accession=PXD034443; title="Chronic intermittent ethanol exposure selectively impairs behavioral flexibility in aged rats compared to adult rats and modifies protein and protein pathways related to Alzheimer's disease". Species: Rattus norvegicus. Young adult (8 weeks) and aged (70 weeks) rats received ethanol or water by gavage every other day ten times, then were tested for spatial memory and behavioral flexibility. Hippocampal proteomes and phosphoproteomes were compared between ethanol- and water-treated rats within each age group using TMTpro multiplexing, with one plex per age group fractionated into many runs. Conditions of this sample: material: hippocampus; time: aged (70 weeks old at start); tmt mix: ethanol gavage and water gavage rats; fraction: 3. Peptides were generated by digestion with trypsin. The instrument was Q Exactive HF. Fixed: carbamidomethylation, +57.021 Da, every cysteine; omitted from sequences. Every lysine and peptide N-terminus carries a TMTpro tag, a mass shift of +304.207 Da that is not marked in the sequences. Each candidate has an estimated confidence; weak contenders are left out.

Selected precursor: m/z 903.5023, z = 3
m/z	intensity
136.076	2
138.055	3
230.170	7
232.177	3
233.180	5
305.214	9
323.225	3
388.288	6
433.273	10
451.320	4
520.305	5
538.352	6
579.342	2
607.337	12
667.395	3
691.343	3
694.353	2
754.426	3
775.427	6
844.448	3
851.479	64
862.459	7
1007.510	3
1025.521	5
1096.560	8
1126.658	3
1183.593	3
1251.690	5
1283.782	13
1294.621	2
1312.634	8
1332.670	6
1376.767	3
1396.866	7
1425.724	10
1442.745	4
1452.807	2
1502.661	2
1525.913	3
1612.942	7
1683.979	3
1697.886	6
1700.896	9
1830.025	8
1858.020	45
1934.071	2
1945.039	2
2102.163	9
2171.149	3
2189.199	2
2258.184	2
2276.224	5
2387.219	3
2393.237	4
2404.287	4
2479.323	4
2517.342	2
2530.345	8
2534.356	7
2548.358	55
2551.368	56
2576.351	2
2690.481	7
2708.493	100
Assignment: QSSPASYASELKPSESK, very high
Modifications: only the fixed ones | Theoretical neutral mass: 2707.4850 Da | Bonds covered: 15 of 16 | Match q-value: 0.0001 | Organism: Rattus norvegicus | Precursor neutral mass: 2707.485 Da
Marked peaks:
136.076 Imm-Y
305.214 whole tag
433.273 b1
451.320 y1
520.305 b2
538.352 y2
579.342 a3
607.337 b3
667.395 y3
754.426 y4
775.427 b5
844.448 b6-H2O
851.479 y5
862.459 b6
1007.510 b7-H2O
1025.521 b7
1096.560 b8
1183.593 b9
1283.782 y6
1294.621 b10-H2O
1312.634 b10
1396.866 y7
1425.724 b11
1525.913 y8
1612.942 y9
1683.979 y10
1830.025 y11-NH3
1858.020 b12
1934.071 y12
2102.163 y14
2171.149 b15
2189.199 y15
2258.184 b16
2276.224 y16
2708.493 prec